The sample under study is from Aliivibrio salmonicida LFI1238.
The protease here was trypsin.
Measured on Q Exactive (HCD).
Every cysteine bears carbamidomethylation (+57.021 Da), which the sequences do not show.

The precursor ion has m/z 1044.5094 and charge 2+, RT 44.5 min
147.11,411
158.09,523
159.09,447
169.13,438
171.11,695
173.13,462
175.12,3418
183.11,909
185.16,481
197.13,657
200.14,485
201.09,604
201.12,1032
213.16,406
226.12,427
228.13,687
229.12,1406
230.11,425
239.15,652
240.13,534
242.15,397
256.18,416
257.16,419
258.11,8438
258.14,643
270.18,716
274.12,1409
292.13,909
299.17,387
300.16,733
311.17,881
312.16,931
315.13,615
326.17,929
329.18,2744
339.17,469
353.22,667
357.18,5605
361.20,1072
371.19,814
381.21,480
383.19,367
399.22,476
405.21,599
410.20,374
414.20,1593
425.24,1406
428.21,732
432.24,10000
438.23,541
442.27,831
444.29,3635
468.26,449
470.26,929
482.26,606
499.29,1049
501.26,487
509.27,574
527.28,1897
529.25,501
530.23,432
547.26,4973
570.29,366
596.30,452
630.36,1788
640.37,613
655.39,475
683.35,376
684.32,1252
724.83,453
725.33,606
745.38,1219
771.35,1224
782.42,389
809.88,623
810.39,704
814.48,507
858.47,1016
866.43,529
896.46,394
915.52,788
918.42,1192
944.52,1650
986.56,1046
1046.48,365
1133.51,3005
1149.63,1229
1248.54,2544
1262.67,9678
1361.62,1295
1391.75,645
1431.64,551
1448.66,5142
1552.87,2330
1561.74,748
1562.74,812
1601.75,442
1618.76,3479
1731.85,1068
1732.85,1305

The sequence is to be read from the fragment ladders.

Precursor m/z 1044.5094 at 2+ works out to 2087.004 Da neutral mass.

Beginning at water plus a proton (19.018), read the y ions from the C-terminus:
y1 175.12: +156.10 = R
y2 361.20: +186.08 = W
y3 432.24: +71.04 = A
y4 547.26: +115.02 = maybe D
y5 684.32: +137.06 = H
y6 771.35: +87.03 = S
y7 918.42: +147.07 = F
y8 1046.48: +128.06 = Q
y9 1133.51: +87.03 = S
y10 1248.54: +115.03 = D
y11 1361.62: +113.08 = L/I
y12 1448.66: +87.04 = S
y13 1561.74: +113.08 = L/I
y14 1618.76: +57.02 = G
y15 1731.85: +113.09 = L/I
Between the last y ion and the whole peptide (MH+): 356.16 = an unassigned stretch

From the N-terminus, the b series, with one proton (1.007) as its origin:
b ion 258.11: +257.10 = possibly A + W, or C(+57.02) + P, or E + Q
b ion 357.18: +99.07 = V
b ion 470.26: +113.08 = L/I
b ion 527.28: +57.02 = G
b ion 640.37: +113.09 = L/I

Result: [gap 257.10]VLGLSLDSQFSH[gap 115.02]AWR, incomplete where a mass is shown. Read L as L or I.

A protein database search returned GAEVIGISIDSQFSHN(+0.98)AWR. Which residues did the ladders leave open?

257.10 Da is GAE, whose residues add up to 257.101.
115.02 Da is N(+0.98), whose residues add up to 115.027.
Total: 2087.007 Da calculated, 2087.004 Da from the precursor.

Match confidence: 0.99
Interpreted peaks:
* 175.12 = y1
* 361.20 = y2
* 432.24 = y3
* 547.26 = y4
* 684.32 = y5
* 771.35 = y6
* 918.42 = y7
* 1046.48 = y8
* 1133.51 = y9
* 1248.54 = y10
* 1361.62 = y11
* 1448.66 = y12
* 724.83 = y12²⁺
* 1561.74 = y13
* 1618.76 = y14
* 809.88 = y14²⁺
* 1731.85 = y15
* 866.43 = y15²⁺
* 258.11 = b3
* 357.18 = b4
* 470.26 = b5
* 527.28 = b6
* 640.37 = b7
* 158.09 = y1-NH3
* 529.25 = y4-H2O
* 530.23 = y4-NH3
* 339.17 = b4-H2O
* 509.27 = b6-H2O
* 230.11 = a3
* 329.18 = a4
* 442.27 = a5
* 499.29 = a6
* 171.11 = internal-IG
* 173.13 = internal-IS-CO
* 183.11 = internal-IS-H2O
* 185.16 = internal-VI-CO
* 201.09 = internal-AE
* 201.12 = internal-IS
* 213.16 = internal-VI
* 229.12 = internal-EV
* 240.13 = internal-GIS-H2O
* 258.14 = internal-GIS
* 270.18 = internal-VIG
* 300.16 = internal-AEV
* 399.22 = internal-EVIG
* 159.09 = imm. W
* 725.33 = y12²⁺ M+1
* 810.39 = y14²⁺ M+1
* 1562.74 = y13 M+1
* 1732.85 = y15 M+1